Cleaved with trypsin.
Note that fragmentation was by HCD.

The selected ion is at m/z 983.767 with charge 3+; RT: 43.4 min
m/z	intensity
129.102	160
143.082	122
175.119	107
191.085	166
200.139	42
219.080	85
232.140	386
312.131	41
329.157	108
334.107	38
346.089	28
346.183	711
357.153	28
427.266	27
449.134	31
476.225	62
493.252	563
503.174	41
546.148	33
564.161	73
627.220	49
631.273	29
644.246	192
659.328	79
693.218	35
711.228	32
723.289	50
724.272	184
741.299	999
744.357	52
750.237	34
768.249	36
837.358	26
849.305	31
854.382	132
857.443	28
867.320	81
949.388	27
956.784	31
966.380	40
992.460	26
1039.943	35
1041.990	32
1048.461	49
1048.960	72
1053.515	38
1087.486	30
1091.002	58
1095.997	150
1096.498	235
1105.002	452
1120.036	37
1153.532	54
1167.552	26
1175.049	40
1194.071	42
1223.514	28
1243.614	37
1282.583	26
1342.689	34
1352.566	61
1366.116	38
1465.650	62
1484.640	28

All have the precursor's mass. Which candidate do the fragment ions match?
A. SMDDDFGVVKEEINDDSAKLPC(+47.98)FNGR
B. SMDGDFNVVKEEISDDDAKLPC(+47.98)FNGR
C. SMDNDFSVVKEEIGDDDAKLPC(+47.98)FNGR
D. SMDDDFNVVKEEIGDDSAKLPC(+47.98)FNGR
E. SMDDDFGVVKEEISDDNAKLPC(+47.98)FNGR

Option E, SMDDDFGVVKEEISDDNAKLPC(+47.98)FNGR.

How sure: 90%
Peak annotations: 175.119 y1, 191.085 a2, 200.139 internal AK, 219.080 b2, 232.140 y2, 329.157 y3-NH3, 334.107 b3, 346.089 internal DDD, 346.183 y3, 427.266 internal NAKL, 449.134 b4, 476.225 y4-NH3, 493.252 y4, 546.148 b5-H2O, 564.161 b5, 627.220 y5-NH3, 644.246 y5, 693.218 b6-H2O, 711.228 b6, 724.272 y6-NH3, 741.299 y6, 750.237 b7-H2O, 768.249 b7, 837.358 y7-NH3, 849.305 b8-H2O, 854.382 y7, 867.320 b8, 966.380 b9, 992.460 y17²⁺, 1039.943 b19-NH3²⁺, 1041.990 y18²⁺, 1048.461 b19²⁺, 1048.960 b19²⁺+i, 1053.515 y9, 1095.997 b20-H2O²⁺, 1096.498 b20-NH3²⁺, 1105.002 b20²⁺, 1120.036 y20²⁺, 1153.532 b21²⁺, 1167.552 y10, 1223.514 b11, 1282.583 y11, 1352.566 b12, 1366.116 y24²⁺, 1465.650 b13, 1484.640 y13